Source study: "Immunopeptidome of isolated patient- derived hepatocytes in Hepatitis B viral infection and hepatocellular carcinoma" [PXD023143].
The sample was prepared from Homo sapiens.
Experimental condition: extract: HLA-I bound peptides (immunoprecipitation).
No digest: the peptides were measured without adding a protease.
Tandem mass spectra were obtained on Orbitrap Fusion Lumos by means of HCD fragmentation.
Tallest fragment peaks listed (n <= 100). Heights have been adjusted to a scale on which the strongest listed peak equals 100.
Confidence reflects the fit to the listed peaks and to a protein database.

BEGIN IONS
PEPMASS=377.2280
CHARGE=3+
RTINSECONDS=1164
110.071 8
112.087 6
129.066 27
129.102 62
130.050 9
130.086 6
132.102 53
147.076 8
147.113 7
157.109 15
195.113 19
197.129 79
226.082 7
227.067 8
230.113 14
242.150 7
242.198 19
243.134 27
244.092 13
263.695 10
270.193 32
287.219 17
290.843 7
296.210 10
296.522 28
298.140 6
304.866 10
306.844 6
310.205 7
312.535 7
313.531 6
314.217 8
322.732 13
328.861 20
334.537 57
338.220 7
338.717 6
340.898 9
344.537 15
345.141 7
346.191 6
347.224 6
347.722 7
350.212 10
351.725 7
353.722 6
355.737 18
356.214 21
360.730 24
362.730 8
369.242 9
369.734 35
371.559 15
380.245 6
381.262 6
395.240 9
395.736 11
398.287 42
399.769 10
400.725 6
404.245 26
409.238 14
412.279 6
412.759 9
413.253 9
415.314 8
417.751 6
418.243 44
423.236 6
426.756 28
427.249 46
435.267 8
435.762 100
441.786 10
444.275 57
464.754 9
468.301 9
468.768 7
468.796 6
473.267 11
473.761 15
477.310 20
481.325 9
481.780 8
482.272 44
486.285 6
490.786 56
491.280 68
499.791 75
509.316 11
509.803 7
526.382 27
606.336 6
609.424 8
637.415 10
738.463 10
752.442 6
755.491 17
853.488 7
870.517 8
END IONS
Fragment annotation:
Imm-R-NH3	112.087
y1	132.102
y2-H2O	242.150
a2	242.198
y2-NH3	243.134
b4++	263.695
b2	270.193
b5++	314.217
internal-TQD	345.141
b6-H2O++	369.242
b6-NH3++	369.734
b3-NH3	381.262
b3	398.287
b7-H2O++	426.756
b7-NH3++	427.249
b7++	435.762
b8-H2O++	490.786
b8-NH3++	491.280
b8++	499.791
b4	526.382
b5-H2O	609.424
b6-NH3	738.463
b6	755.491
b7-NH3	853.488
b7	870.517
Best candidate: RIKKTQDQI (high)
Modified residues: none
Molecular formula: C48H88N16O15
Theoretical neutral mass: 1128.6615 Da
Share of listed intensity explained: 40%
Taxon: Homo sapiens
Measured neutral mass: 1128.662 Da
Stretches of unproven order: R1-I2